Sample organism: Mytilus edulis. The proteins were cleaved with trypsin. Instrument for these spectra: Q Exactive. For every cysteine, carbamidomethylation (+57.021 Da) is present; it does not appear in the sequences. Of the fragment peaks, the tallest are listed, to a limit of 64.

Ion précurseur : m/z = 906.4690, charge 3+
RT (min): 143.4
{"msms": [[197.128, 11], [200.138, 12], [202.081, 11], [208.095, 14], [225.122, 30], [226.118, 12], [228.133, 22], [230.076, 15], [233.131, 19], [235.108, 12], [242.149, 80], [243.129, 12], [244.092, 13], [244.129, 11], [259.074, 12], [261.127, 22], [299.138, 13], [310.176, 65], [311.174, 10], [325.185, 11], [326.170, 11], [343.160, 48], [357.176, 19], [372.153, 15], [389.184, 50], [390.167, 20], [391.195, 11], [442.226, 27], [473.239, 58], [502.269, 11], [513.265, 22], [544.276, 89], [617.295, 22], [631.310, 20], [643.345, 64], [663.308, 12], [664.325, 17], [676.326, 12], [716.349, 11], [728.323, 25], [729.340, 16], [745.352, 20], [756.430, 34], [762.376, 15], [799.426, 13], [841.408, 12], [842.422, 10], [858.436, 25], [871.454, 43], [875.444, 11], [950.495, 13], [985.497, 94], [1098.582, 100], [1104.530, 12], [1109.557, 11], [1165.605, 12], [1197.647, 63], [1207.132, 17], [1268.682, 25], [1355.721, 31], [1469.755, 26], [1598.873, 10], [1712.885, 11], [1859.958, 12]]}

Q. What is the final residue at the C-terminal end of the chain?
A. Lysine (K).

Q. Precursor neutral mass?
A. Take the m/z, subtract 1.00728, multiply what remains by 3, and you get 2716.385 Da.

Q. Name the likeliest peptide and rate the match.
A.
#1 LQM(ox)LENIFDKNSAVLNDIVAYYK: 0.99

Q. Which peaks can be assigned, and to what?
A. internal NI-CO = 200.138, internal NS = 202.081, b2-NH3 = 225.122, internal NI = 228.133, internal ND = 230.076, internal M(ox)L-CO = 233.131, internal AY = 235.108, b2 = 242.149, internal EN = 244.092, internal DK = 244.129, internal M(ox)L = 261.127, y2 = 310.176, b3-CH4SO = 325.185, internal LND = 343.160, internal LEN = 357.176, b3 = 389.184, internal M(ox)LE = 390.167, internal FDK = 391.195, internal VLND = 442.226, y3 = 473.239, b4 = 502.269, y4 = 544.276, b5 = 631.310, y5 = 643.345, b12-H2O++ = 716.349, b6-NH3 = 728.323, b6 = 745.352, y6 = 756.430, y14++ = 799.426, b7-NH3 = 841.408, b7 = 858.436, y7 = 871.454, y8 = 985.497, y9 = 1098.582, y10 = 1197.647, y11 = 1268.682, y12 = 1355.721, y13 = 1469.755, y15 = 1712.885, y16 = 1859.958